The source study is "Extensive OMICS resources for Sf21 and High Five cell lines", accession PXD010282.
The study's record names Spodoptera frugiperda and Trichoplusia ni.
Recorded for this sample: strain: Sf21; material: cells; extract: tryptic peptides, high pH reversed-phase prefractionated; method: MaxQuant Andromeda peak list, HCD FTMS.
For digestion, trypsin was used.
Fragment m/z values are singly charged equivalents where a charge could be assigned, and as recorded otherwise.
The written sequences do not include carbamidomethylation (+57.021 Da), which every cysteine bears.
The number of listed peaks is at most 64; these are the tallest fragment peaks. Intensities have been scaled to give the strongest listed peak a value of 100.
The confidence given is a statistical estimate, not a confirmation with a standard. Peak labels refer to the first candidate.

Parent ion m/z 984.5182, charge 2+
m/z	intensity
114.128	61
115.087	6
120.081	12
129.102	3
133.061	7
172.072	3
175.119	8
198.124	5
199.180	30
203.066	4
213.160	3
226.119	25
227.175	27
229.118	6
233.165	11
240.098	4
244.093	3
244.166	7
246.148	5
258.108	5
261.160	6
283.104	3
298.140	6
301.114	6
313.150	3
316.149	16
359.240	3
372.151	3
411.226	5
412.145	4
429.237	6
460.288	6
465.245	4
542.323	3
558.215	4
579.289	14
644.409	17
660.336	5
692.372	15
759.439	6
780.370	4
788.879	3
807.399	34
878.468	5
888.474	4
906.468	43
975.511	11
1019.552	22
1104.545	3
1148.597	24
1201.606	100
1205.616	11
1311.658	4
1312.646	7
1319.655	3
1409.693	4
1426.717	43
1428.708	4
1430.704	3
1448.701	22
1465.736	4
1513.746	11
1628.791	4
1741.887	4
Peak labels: y1 +R 175.119, y3 +LA 359.240, y4 +T 460.288, y6 +AL 644.409, y7 +D 759.439, y8 +E 888.474, y9 +S 975.511, y10 +E 1104.545, y11 +P 1201.606, y13 +PQ 1426.717, y14 +S 1513.746, y15 +D 1628.791, b2 +LI 227.175, b5 +LDS 542.323, y12-H2O 1311.658, y12-NH3 1312.646, y13-NH3 1409.693, a2 199.180, int(LDS-H2O) 298.140, int(SPQ) 313.150, int(LDS) 316.149, int(ILDS) 429.237
Suggested sequence: LILDSPQPESEDALTLAR, 99%
Molecular formula: C85H142N22O31 | Theoretical neutral mass: 1967.0211 Da | Precursor error: +0.4 ppm | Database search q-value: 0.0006 | Protein: GAS2-like protein pickled eggs (LOC118274467, A0A9R0DCB6) | Protein positions: 72-89 | Organism: Spodoptera frugiperda | Residues the ladder does not order: P6-Q7, A13-L14, L16-A17